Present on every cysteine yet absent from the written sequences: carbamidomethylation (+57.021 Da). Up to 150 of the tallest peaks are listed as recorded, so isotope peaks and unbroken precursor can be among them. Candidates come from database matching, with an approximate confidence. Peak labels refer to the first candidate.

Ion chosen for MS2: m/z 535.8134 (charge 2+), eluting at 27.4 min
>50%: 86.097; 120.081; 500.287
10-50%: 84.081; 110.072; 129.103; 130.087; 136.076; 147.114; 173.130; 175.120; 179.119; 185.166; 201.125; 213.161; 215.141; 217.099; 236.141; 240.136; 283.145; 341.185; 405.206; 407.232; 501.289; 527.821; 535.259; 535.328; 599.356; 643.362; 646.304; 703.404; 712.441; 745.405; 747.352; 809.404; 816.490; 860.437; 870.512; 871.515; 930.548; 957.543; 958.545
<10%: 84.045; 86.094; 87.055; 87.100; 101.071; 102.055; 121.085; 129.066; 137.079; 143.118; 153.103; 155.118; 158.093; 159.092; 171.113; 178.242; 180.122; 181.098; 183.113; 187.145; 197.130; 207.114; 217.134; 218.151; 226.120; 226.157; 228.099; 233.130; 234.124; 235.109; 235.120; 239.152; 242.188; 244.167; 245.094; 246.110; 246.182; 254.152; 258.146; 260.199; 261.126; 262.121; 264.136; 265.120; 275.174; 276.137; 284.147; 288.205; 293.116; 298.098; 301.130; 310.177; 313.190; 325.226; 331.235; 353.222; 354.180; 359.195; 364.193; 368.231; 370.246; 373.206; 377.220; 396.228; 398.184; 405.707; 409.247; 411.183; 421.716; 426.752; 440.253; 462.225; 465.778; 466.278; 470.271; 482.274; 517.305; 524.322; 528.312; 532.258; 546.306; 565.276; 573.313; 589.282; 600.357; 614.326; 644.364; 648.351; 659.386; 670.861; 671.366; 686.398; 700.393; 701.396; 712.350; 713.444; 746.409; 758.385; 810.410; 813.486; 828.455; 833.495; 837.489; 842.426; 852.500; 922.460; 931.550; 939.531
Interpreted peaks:
- 147.11: y(1)+ +K
- 218.15: y(2)+ +A
- 275.17: y(3)+ +G
- 500.29: y(5)+ +PQ
- 599.36: y(6)+ +V
- 712.44: y(7)+ +I
- 813.49: y(8)+ +T
- 870.51: y(9)+ +G
- 957.54: y(10)+ +S
- 201.13: b(2)+ +LS
- 258.15: b(3)+ +G
- 359.20: b(4)+ +T
- 129.10: y(1)-H2O+
- 130.09: y(1)-NH3+
- 852.50: y(9)-H2O+
- 426.75: y(9)-H2O++
- 939.53: y(10)-H2O+
- 470.27: y(10)-H2O++
- 183.11: b(2)-H2O+
- 240.14: b(3)-H2O+
- 341.19: b(4)-H2O+
- 173.13: a(2)+
- 228.10: internal SGT-H2O
- 246.11: internal SGT
- 283.15: internal PQG
- 354.18: internal PQGA
- 84.05: imm(Q-NH3)
- 84.08: imm(K-NH3)
- 86.10: imm(L/I)
- 101.07: imm(Q)
- 87.10: imm(L/I) isotope
- 284.15: internal PQG isotope
- 501.29: y(5)+ isotope
- 600.36: y(6)+ isotope
- 713.44: y(7)+ isotope
- 871.52: y(9)+ isotope
- 958.55: y(10)+ isotope
Likeliest peptide: LSGTIVPQGAK - secure
Mods: none | Formula: C47H83N13O15 | Calculated monoisotopic mass: 1069.6132 Da | Intensity explained: 42% | Backbone bonds with an ion: 9 of 10 | Neutral mass: 1069.612 Da | Order not shown by the fragments: P7-Q8
Another precursor seems to contribute: IVLTGGPCAGK, 2+, precursor 536.79. Ions: b(2)+ 213.16, y(5)+ 532.26, y(6)+ 589.28, y(7)+ 646.30, y(8)+ 747.35, y(9)+ 860.44

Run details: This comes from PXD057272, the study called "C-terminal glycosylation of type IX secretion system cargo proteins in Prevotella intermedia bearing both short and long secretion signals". Origin (species): Prevotella intermedia ATCC 25611 = DSM 20706. The sample: strain: ATCC 25611; medium: brain-heart infusion and tryptic soy broth with hemin, vitamin K and cysteine; time: 24 h growth. enzyme=trypsin. Mass spectrometer: Orbitrap Fusion Lumos.